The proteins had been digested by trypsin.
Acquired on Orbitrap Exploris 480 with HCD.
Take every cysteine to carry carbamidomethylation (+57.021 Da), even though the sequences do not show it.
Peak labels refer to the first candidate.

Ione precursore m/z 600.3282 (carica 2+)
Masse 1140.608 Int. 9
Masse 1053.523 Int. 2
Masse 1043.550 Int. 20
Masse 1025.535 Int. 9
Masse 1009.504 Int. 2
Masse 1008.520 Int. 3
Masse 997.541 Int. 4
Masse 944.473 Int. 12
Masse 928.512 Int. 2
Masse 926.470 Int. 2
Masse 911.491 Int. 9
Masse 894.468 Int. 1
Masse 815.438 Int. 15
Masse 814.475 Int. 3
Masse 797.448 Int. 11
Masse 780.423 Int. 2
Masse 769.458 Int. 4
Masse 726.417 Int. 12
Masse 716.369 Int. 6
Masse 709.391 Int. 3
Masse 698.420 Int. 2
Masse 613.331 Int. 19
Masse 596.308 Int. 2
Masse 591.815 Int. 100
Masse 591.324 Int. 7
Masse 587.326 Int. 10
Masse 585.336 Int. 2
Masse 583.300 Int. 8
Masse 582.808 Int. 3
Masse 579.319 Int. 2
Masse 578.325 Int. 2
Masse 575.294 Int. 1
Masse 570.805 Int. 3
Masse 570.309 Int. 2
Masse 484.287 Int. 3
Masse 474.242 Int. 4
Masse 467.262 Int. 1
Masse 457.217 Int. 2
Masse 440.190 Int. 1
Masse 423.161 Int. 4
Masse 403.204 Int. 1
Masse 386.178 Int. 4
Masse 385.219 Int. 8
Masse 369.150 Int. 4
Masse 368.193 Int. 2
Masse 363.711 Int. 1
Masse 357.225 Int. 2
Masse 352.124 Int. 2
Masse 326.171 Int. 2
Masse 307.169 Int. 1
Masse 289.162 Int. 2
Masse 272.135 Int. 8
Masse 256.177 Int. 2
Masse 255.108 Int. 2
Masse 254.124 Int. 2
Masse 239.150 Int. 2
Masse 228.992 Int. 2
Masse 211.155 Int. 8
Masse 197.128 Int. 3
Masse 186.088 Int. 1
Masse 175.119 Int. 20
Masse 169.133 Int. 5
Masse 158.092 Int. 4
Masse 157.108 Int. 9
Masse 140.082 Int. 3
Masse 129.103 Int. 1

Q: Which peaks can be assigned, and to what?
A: y(1) at 175.119; y(2) at 289.162; y(3) at 403.204; y(4) at 474.242; y(5) at 587.326; y(6) at 716.369; y(7) at 815.438; y(8) at 944.473; y(9) at 1043.550; b(2) at 256.177; b(3) at 385.219; b(4) at 484.287; b(5) at 613.331; b(5) 2+ at 307.169; b(6) at 726.417; b(6) 2+ at 363.711; b(7) at 797.448; b(8) at 911.491; b(9) at 1025.535; y(1)-H2O at 157.108; y(1)-NH3 at 158.092; y(2)-NH3 at 272.135; y(3)-NH3 at 386.178; y(4)-NH3 at 457.217; y(8)-H2O at 926.470; b(2)-NH3 at 239.150; b(3)-NH3 at 368.193; b(4)-NH3 at 467.262; b(5)-NH3 at 596.308; b(6)-NH3 at 709.391; b(7)-NH3 at 780.423; b(8)-NH3 at 894.468; b(9)-NH3 at 1008.520; a(3) at 357.225; a(5) at 585.336; a(6) at 698.420; a(7) at 769.458; a(9) at 997.541; precursor-H2O 2+ at 591.324; precursor-NH3 2+ at 591.815; internal AN at 186.088

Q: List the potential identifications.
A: RVEVEIANNR, 99%

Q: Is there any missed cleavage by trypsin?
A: Missed sites: 1, after R1.

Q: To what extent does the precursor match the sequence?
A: A theoretical m/z of 600.3282 puts the error at 0.0 ppm.

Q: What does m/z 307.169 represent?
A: Identity of m/z 307.169: b(5) 2+ - the first 5 residues (RVEVE), charge 2+.

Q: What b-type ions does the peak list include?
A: b2, b3, b4, b5, b6, b7, b8 and b9.